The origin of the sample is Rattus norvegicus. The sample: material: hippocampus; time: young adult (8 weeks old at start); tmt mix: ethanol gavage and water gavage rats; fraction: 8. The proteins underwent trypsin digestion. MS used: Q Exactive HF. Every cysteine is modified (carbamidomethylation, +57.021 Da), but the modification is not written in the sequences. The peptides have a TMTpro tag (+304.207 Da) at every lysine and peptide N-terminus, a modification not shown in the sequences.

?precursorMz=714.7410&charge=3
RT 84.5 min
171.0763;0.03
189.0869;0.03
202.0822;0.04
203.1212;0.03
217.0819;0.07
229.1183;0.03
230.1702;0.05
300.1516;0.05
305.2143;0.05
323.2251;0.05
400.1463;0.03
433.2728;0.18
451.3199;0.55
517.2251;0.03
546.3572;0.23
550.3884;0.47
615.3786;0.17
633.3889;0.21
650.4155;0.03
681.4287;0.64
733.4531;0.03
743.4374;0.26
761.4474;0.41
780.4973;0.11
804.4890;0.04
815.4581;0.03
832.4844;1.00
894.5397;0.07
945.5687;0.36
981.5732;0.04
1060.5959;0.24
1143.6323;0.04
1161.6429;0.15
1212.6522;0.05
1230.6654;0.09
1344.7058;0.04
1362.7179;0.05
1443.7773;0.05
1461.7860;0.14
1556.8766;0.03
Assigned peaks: 451.32 -> y1, 550.39 -> y2, 681.43 -> y3, 780.50 -> y4, 894.54 -> y5, 981.57 -> y6, 433.27 -> b1, 546.36 -> b2, 633.39 -> b3, 761.45 -> b4, 832.48 -> b5, 945.57 -> b6, 1060.60 -> b7, 1161.64 -> b8, 1362.72 -> b10, 1461.79 -> b11, 615.38 -> b3-H2O, 743.44 -> b4-H2O, 815.46 -> b5-NH3, 1143.63 -> b8-H2O, 1230.67 -> b9-H2O, 1344.71 -> b10-H2O, 1443.78 -> b11-H2O, 733.45 -> a4, 804.49 -> a5, 171.08 -> internal TS-H2O, 189.09 -> internal TS, 202.08 -> internal SN, 217.08 -> internal DT, 229.12 -> internal LD, 305.21 -> tag ion
Suggested sequence: QLSQALDTSNVMVK
Probability correct: 99%
Not ruled out: nothing close
Modified residues: only the fixed ones | Elemental formula: C80[13C]14H162N20[15N]4O29S | Theoretical neutral mass: 2141.2011 Da | Mass error: +0.0 ppm | Cleavages seen: 13 of 13